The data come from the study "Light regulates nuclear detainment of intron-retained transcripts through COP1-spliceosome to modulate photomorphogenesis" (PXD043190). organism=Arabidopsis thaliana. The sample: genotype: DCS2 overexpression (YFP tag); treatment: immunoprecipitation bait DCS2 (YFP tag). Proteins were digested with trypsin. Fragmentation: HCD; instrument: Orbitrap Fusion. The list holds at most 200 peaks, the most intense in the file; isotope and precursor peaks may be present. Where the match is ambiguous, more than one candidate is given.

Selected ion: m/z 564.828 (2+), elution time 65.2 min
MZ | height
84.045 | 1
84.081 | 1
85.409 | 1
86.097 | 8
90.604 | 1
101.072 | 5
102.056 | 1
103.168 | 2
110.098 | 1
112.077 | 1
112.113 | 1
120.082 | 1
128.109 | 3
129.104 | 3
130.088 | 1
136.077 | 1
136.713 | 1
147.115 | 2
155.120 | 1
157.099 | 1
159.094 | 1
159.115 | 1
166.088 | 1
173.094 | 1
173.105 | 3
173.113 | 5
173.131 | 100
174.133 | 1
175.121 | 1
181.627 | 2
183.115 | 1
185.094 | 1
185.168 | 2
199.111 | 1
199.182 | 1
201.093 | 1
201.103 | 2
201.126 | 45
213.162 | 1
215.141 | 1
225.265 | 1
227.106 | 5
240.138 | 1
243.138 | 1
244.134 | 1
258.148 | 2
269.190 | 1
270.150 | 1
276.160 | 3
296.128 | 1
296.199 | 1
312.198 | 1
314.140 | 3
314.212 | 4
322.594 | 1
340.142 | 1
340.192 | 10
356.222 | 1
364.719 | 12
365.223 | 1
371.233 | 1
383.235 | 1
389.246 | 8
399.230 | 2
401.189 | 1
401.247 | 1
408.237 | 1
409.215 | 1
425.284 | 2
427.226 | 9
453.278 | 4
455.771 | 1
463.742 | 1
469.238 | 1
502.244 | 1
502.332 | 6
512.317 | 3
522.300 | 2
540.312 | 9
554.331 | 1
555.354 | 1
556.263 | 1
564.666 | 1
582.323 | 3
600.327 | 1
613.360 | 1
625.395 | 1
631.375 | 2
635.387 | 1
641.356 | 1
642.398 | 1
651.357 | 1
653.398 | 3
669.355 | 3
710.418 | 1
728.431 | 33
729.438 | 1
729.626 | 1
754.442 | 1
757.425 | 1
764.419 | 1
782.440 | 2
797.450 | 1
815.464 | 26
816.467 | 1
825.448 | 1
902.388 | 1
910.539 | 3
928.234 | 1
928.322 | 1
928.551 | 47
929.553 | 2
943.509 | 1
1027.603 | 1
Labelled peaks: 173.13 -> a2 | 928.55 -> y8 | 201.13 -> b2 | 728.43 -> y6 | 815.46 -> y7 | 364.72 -> y6 2+ | 340.19 -> int PEI | 427.23 -> int LSPE | 86.10 -> L/I immonium | 389.25 -> y3 | 502.33 -> y4 | 227.11 -> int PE | 453.28 -> int PEII | 314.21 -> b3 | 276.16 -> y2 | 129.10 -> y1-H2O | 582.32 -> int PEIIE | 314.14 -> int SPE | 910.54 -> y8-H2O | 929.55 -> y8 M+1 | 147.12 -> y1 | 399.23 -> y7-H2O 2+ | 631.38 -> y5 | 258.15 -> y2-H2O | 185.17 -> int VL-CO | 401.25 -> b4 | 243.14 -> int EI | 710.42 -> y6-H2O | 729.44 -> y6 M+1 | 816.47 -> y7 M+1 | 84.05 -> E-H2O immonium | 408.24 -> y7 2+ | 383.24 -> b4-H2O | 199.11 -> int PE-CO | 130.09 -> y1-NH3 | 213.16 -> int VL | 797.45 -> y7-H2O | 296.20 -> b3-H2O | 215.14 -> int EI-CO | 356.22 -> int EII | 183.12 -> b2-H2O | 455.77 -> y8-H2O 2+ | 84.08 -> K-NH3 immonium | 296.13 -> int SPE-H2O | 613.36 -> y5-H2O | 185.09 -> int SP | 174.13 -> a2 M+1 | 157.10 -> int SP-CO | 102.06 -> E immonium | 371.23 -> y3-H2O | 365.22 -> y6 2+ M+1
Proposed sequence: TVLSPEIIEK
Match probability: 99%
Chemical formula: C51H89N11O17
Calculated monoisotopic mass: 1127.6438 Da
Bonds covered: 8 of 9
Peptide ends: one end was not made by the enzyme